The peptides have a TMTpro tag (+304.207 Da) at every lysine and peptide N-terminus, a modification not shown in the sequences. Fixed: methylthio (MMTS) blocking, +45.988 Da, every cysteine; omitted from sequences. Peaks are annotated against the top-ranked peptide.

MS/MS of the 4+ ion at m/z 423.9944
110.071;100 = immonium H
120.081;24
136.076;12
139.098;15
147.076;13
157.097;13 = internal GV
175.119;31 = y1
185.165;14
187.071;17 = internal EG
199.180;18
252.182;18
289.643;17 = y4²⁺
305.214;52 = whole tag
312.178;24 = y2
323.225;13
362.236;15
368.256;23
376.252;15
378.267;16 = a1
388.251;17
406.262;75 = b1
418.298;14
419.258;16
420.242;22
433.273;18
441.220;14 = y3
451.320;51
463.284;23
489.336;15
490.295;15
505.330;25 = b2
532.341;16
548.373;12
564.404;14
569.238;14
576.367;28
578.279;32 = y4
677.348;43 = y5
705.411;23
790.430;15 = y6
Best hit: TVEGVLIVHEHR (confident, 99%)
Modified residues: only the fixed ones
Precursor error: -9.3 ppm
Bonds covered: 8 of 11
Protein's organism: Homo sapiens

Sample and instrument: Taxonomy: Homo sapiens. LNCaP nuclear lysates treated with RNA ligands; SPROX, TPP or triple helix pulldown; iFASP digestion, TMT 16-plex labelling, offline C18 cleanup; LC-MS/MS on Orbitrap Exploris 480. The sample was digested using trypsin. Instrument and fragmentation method: Orbitrap Exploris 480, HCD.